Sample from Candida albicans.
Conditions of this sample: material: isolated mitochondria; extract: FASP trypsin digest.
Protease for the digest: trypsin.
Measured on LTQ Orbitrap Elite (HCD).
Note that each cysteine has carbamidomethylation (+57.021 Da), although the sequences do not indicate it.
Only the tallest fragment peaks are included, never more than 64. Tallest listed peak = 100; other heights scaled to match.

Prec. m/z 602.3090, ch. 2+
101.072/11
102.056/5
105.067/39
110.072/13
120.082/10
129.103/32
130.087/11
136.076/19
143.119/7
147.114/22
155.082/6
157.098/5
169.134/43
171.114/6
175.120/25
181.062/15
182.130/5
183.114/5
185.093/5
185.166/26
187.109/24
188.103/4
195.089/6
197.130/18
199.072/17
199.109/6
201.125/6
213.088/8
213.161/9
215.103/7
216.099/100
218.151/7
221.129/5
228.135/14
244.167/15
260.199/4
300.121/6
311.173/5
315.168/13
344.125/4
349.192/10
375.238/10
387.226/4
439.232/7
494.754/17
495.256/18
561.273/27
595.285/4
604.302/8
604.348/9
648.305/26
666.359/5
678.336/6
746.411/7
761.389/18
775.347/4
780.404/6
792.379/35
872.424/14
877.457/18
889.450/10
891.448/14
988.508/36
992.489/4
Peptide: SQVQISPDMAK
Confidence: 99%
Modifications: none; Elemental formula: C50H86N14O18S; Calculated monoisotopic mass: 1202.5965 Da; Precursor error: +5.7 ppm; Bonds covered: 8 of 10; Source protein: Serine hydrolase (CAALFM_C307700WA, Q5ADX4); Taxon: Candida albicans; Precursor neutral mass: 1202.603 Da; Residues whose order the peaks leave open: S1-Q2, P7-D8
Peak labels: 101.072 = imm(Q), 129.103 = y1-H2O, 130.087 = y1-NH3, 147.114 = y1, 188.103 = a2, 199.072 = b2-NH3, 201.125 = y2-NH3, 216.099 = b2, 218.151 = y2, 300.121 = int SPD, 315.168 = b3, 349.192 = y3, 561.273 = y5, 648.305 = y6, 761.389 = y7, 872.424 = y8-NH3, 889.450 = y8